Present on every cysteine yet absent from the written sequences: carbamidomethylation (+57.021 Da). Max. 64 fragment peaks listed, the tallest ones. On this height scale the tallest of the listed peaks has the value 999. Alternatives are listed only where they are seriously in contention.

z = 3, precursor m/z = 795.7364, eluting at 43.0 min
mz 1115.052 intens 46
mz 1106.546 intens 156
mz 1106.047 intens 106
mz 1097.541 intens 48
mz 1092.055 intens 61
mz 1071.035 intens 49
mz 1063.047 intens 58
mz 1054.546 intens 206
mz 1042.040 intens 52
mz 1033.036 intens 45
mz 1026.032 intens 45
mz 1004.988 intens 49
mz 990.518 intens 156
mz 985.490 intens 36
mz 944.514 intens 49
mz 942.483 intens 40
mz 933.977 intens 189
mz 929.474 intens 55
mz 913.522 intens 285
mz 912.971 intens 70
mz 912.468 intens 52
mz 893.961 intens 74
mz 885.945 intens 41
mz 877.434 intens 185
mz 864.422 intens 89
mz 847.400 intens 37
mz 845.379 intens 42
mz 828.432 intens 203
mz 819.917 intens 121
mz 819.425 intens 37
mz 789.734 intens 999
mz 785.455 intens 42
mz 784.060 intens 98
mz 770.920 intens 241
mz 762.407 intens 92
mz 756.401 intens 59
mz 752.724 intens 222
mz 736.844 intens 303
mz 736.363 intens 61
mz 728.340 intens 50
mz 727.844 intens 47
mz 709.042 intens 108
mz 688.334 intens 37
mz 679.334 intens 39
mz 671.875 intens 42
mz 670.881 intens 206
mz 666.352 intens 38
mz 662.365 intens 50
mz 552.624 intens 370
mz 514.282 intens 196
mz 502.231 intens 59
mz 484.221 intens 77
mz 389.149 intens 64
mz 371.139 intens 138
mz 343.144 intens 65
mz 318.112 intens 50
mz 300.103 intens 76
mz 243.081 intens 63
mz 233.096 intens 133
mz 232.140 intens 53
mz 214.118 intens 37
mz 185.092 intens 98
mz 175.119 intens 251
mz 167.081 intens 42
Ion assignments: 175.119 y1 +R; 785.455 y8; 913.522 y9 +Q; 670.881 y12²⁺ +RRD; 770.920 y14²⁺ +AE; 828.432 y15²⁺ +D; 885.945 y16²⁺ +D; 942.483 y17²⁺ +L; 1063.047 y20²⁺ +GAL; 709.042 y20³⁺; 752.724 y21³⁺ +M; 318.112 b3 +EMG; 389.149 b4 +A; 502.231 b5 +L; 845.379 b8 +LDD; 679.334 b12²⁺; 736.844 b13²⁺ +D; 1106.047 b21²⁺; 662.365 y12-NH3²⁺; 762.407 y14-NH3²⁺; 819.425 y15-H2O²⁺; 819.917 y15-NH3²⁺; 877.434 y16-NH3²⁺; 933.977 y17-NH3²⁺; 990.518 y18-NH3²⁺; 1026.032 y19-NH3²⁺; 1054.546 y20-NH3²⁺; 243.081 b2-H2O; 300.103 b3-H2O; 371.139 b4-H2O; 484.221 b5-H2O; 727.844 b13-H2O²⁺; 1004.988 b19-H2O²⁺; 1097.541 b21-NH3²⁺; 233.096 a2; 789.734 p-H2O³⁺; 728.340 b13-H2O²⁺ isotope; 1106.546 b21²⁺ isotope
Peptide call: EMGALLDDAERRDQLGQAGLAR (99%)
Modified residues: none
Precursor mass error: +0.3 ppm
Matched intensity: 73%
Backbone bonds with an ion: 13 of 21
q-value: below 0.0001
Species: Frankia alni
Measured neutral mass: 2384.187 Da
Order not shown by the fragments: A9-E10, L15-A21

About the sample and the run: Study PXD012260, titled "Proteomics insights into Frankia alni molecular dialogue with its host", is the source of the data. Source species: Frankia alni ACN14a. Recorded for this sample: strain: ACN14a. enzyme=trypsin. Instrument: Q Exactive.